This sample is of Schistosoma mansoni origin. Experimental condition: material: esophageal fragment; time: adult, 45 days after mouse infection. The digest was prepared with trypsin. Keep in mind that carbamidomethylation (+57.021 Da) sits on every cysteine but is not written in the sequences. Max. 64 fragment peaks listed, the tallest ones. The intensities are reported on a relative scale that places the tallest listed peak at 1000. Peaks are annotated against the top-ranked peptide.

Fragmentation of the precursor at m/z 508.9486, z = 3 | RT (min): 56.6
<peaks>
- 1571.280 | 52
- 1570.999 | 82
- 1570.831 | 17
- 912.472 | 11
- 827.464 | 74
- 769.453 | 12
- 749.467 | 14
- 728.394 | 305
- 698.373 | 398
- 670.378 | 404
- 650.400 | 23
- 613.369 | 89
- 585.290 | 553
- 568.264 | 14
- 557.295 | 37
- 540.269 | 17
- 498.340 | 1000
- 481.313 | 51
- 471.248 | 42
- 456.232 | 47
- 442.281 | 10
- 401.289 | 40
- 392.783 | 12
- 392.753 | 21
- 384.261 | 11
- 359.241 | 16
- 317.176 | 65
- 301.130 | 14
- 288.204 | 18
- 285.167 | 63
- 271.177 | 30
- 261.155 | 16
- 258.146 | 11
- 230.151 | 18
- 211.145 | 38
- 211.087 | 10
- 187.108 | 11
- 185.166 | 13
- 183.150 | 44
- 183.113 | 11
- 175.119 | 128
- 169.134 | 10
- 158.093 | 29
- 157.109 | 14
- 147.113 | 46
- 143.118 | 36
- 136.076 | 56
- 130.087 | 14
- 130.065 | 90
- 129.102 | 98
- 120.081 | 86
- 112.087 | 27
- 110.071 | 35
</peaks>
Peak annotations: imm. R-NH3 (112.09) | y1-H2O (157.11) | y1-NH3 (158.09) | y1 (175.12) | PL-CO internal (183.15) | PL internal (211.15) | y2-NH3 (271.18) | b2 (285.17) | y2 (288.20) | WN internal (301.13) | y3-NH3 (384.26) | y3 (401.29) | b3 (471.25) | y4-NH3 (481.31) | y4 (498.34) | a4 (557.30) | b4-NH3 (568.26) | b4 (585.29) | y5 (613.37) | a5 (670.38) | b5 (698.37) | y6 (728.39) | y7 (827.46) | b7 (912.47)
Suggested sequence: RQWNLVDDPLLR - 0.99
Formula: C68H109N21O19 | Theoretical neutral mass: 1523.8209 Da | Precursor error: +2.0 ppm | Measured neutral mass: 1523.824 Da